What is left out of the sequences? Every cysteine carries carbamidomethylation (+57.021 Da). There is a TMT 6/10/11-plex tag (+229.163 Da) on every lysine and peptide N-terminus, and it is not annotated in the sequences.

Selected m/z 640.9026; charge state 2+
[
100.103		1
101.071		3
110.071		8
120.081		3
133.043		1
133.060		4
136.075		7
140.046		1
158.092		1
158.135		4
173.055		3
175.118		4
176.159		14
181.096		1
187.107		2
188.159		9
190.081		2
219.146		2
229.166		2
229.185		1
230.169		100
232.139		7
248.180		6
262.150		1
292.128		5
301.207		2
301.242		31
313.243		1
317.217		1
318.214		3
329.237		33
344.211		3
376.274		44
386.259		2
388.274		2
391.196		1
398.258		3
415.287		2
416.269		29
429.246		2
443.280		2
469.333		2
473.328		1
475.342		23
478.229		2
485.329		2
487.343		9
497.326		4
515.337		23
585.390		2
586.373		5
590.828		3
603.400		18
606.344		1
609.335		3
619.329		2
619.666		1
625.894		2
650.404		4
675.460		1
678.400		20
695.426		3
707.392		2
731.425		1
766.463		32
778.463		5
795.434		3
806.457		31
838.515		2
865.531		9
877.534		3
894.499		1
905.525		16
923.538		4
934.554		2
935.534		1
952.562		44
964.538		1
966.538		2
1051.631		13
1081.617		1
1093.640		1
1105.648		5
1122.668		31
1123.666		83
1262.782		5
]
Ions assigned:
376.274: y(1)
475.342: y(2)
603.400: y(3)
766.463: y(4)
865.531: y(5)
952.562: y(6)
329.237: b(1)
416.269: b(2)
515.337: b(3)
678.400: b(4)
806.457: b(5)
905.525: b(6)
585.390: y(3)-H2O
586.373: y(3)-NH3
934.554: y(6)-H2O
935.534: y(6)-NH3
398.258: b(2)-H2O
497.326: b(3)-H2O
301.242: a(1)
388.274: a(2)
487.343: a(3)
650.404: a(4)
778.463: a(5)
877.534: a(6)
187.107: SV internal
292.128: YQ internal
391.196: VYQ internal
478.229: SVYQ internal
101.071: imm(Q)
136.075: imm(Y)
230.169: cleaved tag
Proposed peptides:
#1 VSVYQVK, 99%
Elemental formula: C54[13C]8H103N11[15N]2O15 | Calculated mass: 1279.7906 Da | Precursor mass error: +0.1 ppm | Intensity explained: 65% | Cleavages seen: 6 of 6 | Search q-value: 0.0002 | From protein: Uncharacterized protein (NEMVEDRAFT_v1g246930, A7SRF9) | Position in protein: 526-532 | Protein's organism: Nematostella vectensis | Neutral mass: 1279.791 Da

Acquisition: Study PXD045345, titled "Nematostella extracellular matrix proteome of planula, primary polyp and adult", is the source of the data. Species of origin: Nematostella vectensis. The sample: material: decellularized mesoglea (extracellular matrix). The peptides result from digestion with trypsin. Mass spectrometer used: Q Exactive.